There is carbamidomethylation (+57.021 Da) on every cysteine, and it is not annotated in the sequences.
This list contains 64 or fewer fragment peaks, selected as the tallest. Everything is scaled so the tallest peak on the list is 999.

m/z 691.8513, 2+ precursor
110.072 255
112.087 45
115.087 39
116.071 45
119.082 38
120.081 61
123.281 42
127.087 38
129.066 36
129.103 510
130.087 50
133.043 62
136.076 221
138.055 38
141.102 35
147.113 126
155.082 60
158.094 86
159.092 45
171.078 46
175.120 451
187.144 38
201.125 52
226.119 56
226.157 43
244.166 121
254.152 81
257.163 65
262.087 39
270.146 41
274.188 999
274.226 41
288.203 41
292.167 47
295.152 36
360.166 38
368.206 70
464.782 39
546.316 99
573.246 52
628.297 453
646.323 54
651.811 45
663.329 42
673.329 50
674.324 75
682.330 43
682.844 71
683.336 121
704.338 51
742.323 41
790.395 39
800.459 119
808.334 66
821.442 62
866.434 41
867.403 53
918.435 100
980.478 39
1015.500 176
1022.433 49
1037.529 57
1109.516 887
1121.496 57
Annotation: y1 +R (175.120); y2 +V (274.188); y6 (790.395); y8 +PQ (1015.500); b1 +[Delta:H(2)C(2)]-Q (155.082); b3 +GR (368.206); b7 (866.434); b9 +QD (1109.516); y1-NH3 (158.094); y2-NH3 (257.163); b6-NH3 (663.329); a1 (127.087); precursor-H2O++ (682.844); precursor-NH3++ (683.336); PQ internal (226.119); PQSWQD internal (742.323); R-NH3 immonium (112.087); W immonium (159.092)
Peptide call: [Delta:H(2)C(2)]-QGRPQSWQDVR
Confidence: highly likely, 85%
PTMs: an acetaldehyde adduct on the N-terminus
Calculated mass: 1381.6851 Da
Matched intensity: 47%
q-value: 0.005
Organism: Homo sapiens
Precursor neutral mass: 1381.688 Da
Residues the ladder does not order: G2-R3, P4-Q5, S6-W7, Q8-D9

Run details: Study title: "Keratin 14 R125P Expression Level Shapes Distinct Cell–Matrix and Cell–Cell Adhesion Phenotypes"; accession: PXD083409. Origin (species): Homo sapiens. Sample details: material: integrin adhesion complexes from keratinocytes; time: 72 h culture; extract: DTBP-crosslinked integrin adhesion complex isolation, in-gel trypsin digestion. Proteolytic enzyme: trypsin. The instrument in this experiment was Q Exactive HF.